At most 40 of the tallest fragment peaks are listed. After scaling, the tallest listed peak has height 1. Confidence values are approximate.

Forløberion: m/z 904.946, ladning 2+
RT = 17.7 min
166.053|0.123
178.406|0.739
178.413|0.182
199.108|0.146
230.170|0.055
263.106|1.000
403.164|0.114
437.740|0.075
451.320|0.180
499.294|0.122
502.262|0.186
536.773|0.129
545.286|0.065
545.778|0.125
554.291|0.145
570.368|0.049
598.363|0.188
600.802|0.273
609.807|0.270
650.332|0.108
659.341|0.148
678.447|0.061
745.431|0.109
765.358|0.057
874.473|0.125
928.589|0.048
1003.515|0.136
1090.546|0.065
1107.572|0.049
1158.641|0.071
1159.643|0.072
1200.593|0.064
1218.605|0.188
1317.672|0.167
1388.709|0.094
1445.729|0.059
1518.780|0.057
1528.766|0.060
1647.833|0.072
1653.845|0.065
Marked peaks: y1 166.053; y2 263.106; b2 499.294; b3 598.363; b4 745.431; b5 874.473; b6 1003.515; b7 1090.546; b7++ 545.778; b8 1218.605; b8++ 609.807; b9 1317.672; b9++ 659.341; b10 1388.709; b11 1445.729; y2-CH4SO 199.108; y4-H2O 403.164; b7-H2O++ 536.773; b8-H2O 1200.593; b8-H2O++ 600.802; b9-H2O++ 650.332; b12-H2O 1528.766; a3 570.368
Putative IDs:
1. [+304.2071]-GHVFEESQVAGTPM[+15.9949] 0.99
Modifications: a TMTpro tag on the N-terminus and oxidation on M14; Matched intensity: 64%; Species: Homo sapiens; Measured neutral mass: 1807.877 Da

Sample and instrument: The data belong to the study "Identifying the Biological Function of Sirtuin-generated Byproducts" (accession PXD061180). The sample under study is from Homo sapiens. Conditions of this sample: strain: HCT116; material: cell lysate; extract: soluble fraction after 48-58 °C heat gradient; multiplexed treatments: water control, O-acetyl-ADP-ribose, ADP-ribose, nicotinamide, NAD, AMP (1 mM each). The proteins had been digested by trypsin. Measured on Orbitrap Fusion Lumos (HCD).